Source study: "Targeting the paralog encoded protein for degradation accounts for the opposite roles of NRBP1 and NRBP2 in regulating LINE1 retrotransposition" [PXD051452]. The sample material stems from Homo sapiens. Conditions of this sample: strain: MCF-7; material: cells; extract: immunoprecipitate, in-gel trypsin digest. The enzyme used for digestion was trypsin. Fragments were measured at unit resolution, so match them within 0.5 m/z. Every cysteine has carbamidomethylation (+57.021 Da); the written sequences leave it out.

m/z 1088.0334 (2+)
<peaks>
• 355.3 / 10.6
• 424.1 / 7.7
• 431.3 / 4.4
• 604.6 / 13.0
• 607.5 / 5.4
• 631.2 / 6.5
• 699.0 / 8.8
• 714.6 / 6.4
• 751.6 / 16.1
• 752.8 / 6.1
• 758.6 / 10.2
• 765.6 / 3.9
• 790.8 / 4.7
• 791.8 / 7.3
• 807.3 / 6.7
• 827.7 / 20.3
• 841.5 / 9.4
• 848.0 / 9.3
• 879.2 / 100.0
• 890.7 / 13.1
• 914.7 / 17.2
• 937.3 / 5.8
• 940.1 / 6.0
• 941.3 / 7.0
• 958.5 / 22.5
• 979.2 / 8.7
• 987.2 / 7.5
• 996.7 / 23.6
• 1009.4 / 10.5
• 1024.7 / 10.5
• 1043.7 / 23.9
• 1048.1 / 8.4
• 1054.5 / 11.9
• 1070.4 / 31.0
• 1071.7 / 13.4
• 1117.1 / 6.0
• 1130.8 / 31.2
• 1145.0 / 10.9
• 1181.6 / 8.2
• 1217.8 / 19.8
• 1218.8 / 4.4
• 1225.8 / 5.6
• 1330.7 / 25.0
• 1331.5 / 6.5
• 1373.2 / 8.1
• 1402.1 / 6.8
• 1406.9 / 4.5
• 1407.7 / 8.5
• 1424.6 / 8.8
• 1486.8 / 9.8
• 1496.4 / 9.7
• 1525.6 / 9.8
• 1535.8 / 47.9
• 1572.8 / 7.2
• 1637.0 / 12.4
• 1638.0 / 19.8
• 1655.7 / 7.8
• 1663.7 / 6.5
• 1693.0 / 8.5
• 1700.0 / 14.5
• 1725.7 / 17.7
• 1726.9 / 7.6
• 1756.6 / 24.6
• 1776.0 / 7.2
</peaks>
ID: TVTVW(+15.99)ELISSEYFTAEQR
Confidence: moderate
Measured neutral mass: 2174.052 Da
Peaks accounted for:
<peaks>
• 355.3 / 10.6 [n/a]
• 424.1 / 7.7 [n/a]
• 431.3 / 4.4 [n/a]
• 604.6 / 13.0 [y5]
• 607.5 / 5.4 [n/a]
• 631.2 / 6.5 [n/a]
• 699.0 / 8.8 [n/a]
• 714.6 / 6.4 [b6-H2O]
• 751.6 / 16.1 [y6]
• 752.8 / 6.1 [y6 M+1]
• 758.6 / 10.2 [n/a]
• 765.6 / 3.9 [n/a]
• 790.8 / 4.7 [n/a]
• 791.8 / 7.3 [n/a]
• 807.3 / 6.7 [n/a]
• 827.7 / 20.3 [b7-H2O]
• 841.5 / 9.4 [n/a]
• 848.0 / 9.3 [n/a]
• 879.2 / 100.0 [y14-H2O^2]
• 890.7 / 13.1 [n/a]
• 914.7 / 17.2 [y7]
• 937.3 / 5.8 [n/a]
• 940.1 / 6.0 [n/a]
• 941.3 / 7.0 [n/a]
• 958.5 / 22.5 [b8]
• 979.2 / 8.7 [y16-H2O^2]
• 987.2 / 7.5 [n/a]
• 996.7 / 23.6 [n/a]
• 1009.4 / 10.5 [n/a]
• 1024.7 / 10.5 [n/a]
• 1043.7 / 23.9 [y8]
• 1048.1 / 8.4 [n/a]
• 1054.5 / 11.9 [n/a]
• 1070.4 / 31.0 [n/a]
• 1071.7 / 13.4 [n/a]
• 1117.1 / 6.0 [n/a]
• 1130.8 / 31.2 [y9]
• 1145.0 / 10.9 [n/a]
• 1181.6 / 8.2 [n/a]
• 1217.8 / 19.8 [y10]
• 1218.8 / 4.4 [y10 M+1]
• 1225.8 / 5.6 [n/a]
• 1330.7 / 25.0 [y11]
• 1331.5 / 6.5 [n/a]
• 1373.2 / 8.1 [n/a]
• 1402.1 / 6.8 [n/a]
• 1406.9 / 4.5 [b12-H2O]
• 1407.7 / 8.5 [n/a]
• 1424.6 / 8.8 [n/a]
• 1486.8 / 9.8 [n/a]
• 1496.4 / 9.7 [n/a]
• 1525.6 / 9.8 [n/a]
• 1535.8 / 47.9 [n/a]
• 1572.8 / 7.2 [y13]
• 1637.0 / 12.4 [n/a]
• 1638.0 / 19.8 [n/a]
• 1655.7 / 7.8 [n/a]
• 1663.7 / 6.5 [n/a]
• 1693.0 / 8.5 [n/a]
• 1700.0 / 14.5 [n/a]
• 1725.7 / 17.7 [n/a]
• 1726.9 / 7.6 [n/a]
• 1756.6 / 24.6 [n/a]
• 1776.0 / 7.2 [n/a]
</peaks>